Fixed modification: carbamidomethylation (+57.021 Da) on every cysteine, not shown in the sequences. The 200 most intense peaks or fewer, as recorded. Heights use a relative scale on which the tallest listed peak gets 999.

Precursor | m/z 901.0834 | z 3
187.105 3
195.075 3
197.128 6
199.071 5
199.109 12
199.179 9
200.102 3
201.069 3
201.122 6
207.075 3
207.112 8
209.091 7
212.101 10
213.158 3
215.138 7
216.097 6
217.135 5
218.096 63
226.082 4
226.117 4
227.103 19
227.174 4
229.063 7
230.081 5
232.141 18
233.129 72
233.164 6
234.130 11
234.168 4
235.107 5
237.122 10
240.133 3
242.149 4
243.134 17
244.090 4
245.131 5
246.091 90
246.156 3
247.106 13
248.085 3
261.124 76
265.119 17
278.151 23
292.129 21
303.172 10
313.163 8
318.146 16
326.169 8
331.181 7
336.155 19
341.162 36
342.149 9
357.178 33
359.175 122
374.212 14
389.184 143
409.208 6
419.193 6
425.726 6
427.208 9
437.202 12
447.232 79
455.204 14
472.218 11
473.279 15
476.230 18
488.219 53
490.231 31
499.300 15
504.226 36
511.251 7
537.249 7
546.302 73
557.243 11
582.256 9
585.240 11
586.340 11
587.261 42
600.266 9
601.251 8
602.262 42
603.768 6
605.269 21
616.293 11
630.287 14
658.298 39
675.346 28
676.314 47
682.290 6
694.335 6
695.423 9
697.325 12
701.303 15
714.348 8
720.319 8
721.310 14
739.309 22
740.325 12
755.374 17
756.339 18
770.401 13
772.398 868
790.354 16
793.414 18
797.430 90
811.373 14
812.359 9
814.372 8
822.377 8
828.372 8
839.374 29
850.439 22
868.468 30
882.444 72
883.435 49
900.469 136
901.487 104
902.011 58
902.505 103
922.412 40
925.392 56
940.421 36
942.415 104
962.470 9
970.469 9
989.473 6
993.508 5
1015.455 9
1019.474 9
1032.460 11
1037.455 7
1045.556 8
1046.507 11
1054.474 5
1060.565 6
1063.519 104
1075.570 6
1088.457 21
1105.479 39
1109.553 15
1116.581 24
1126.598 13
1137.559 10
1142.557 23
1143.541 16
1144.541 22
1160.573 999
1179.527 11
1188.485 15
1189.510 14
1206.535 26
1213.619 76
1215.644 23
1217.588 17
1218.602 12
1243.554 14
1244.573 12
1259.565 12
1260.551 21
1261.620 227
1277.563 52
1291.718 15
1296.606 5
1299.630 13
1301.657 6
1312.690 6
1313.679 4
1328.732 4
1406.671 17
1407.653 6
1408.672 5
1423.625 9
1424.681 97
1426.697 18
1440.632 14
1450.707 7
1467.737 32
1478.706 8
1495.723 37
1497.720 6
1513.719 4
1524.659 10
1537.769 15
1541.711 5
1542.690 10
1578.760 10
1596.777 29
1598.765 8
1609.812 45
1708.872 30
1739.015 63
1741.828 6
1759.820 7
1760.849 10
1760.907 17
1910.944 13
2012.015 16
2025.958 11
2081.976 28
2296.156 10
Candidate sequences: {"NMLENPGWYTAYTPYQPEVSQGR": "99%"}
Modified residues: none
Formula: C121H173N31O38S
Error: +0.2 ppm
Matched intensity: 69%
Source protein: Glycine dehydrogenase (decarboxylating) (gcvP, A0A2T4XXP2)
Protein's organism: Enterobacter cloacae
Order not fixed by the main ion series: N1-M2, P6-G7, Y15-Q16, S20-Q21, G22-R23
Explained peaks: internal TP = 199.109, internal AY-CO = 207.112, internal PE-H2O = 209.091, internal NP = 212.101, internal LE-CO = 215.138, internal SQ = 216.097, internal ML-CO = 217.135, a2 = 218.096, internal PE = 227.103, b2-NH3 = 229.063, y2 = 232.141, internal PY-CO = 233.129, internal PY-CO M+1 = 234.130, internal AY = 235.107, internal YT-CO = 237.122, internal LE = 243.134, internal ML = 245.131, b2 = 246.091, internal PY = 261.124, internal YT = 265.119, internal YQ = 292.129, internal YTA-H2O = 318.146, internal PEV = 326.169, a3 = 331.181, internal YTA = 336.155, b3-H2O = 341.162, b3-NH3 = 342.149, internal LEN = 357.178, b3 = 359.175, internal PYQ = 389.184, internal TAYT = 437.202, y4 = 447.232, internal NPGW = 455.204, b4 = 488.219, internal TPYQ = 490.231, internal PGWY = 504.226, y5 = 546.302, b5-NH3 = 585.240, b5 = 602.262, internal PGWYT = 605.269, y6 = 675.346, internal PGWYTA = 676.314, b6-NH3 = 682.290, internal PYQPEV = 714.348, b7-NH3 = 739.309, y7-NH3 = 755.374, b7 = 756.339, y7 = 772.398, y8-H2O = 882.444, y8-NH3 = 883.435, b8-NH3 = 925.392, b8 = 942.415, y9 = 1063.519, b9-NH3 = 1088.457, b9 = 1105.479, y10-H2O = 1142.557, y10-NH3 = 1143.541, y10-NH3 M+1 = 1144.541, y10 = 1160.573, b10-NH3 = 1189.510, b10 = 1206.535, b11-H2O = 1259.565, b11-NH3 = 1260.551, y11 = 1261.620, b11 = 1277.563, y12-H2O = 1406.671, y12-NH3 = 1407.653, y12 = 1424.681, b12 = 1440.632, y13-NH3 = 1478.706, y13 = 1495.723, b13-NH3 = 1524.659, y14-H2O = 1578.760, y14 = 1596.777, y15-H2O = 1741.828, y15 = 1759.820, y18-H2O = 2081.976

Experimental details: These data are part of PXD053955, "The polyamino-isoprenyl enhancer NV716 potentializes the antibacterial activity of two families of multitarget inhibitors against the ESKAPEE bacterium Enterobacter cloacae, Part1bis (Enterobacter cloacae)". This sample is of Enterobacter cloacae origin. The study tests whether the membrane-permeabilizing enhancer NV716 lets oxadiazolone (OX) and cyclipostin/cyclophostin (CyC) inhibitors act on Enterobacter cloacae. It identifies their protein targets by click-chemistry activity-based protein profiling. Cultures were treated with alkyne probes iBPyneOX or CyC32yne plus NV716, or DMSO plus NV716 as the control. Biotin-clicked proteins were enriched on streptavidin and compared by label-free quantification. Experimental condition: strain: ATCC 23355; material: cell lysate; extract: streptavidin enrichment of click-labelled proteins. The digesting enzyme was trypsin. Spectra were acquired on Q Exactive Plus. Multiply charged fragments may be listed at their singly charged m/z, since the data were charge-deconvoluted.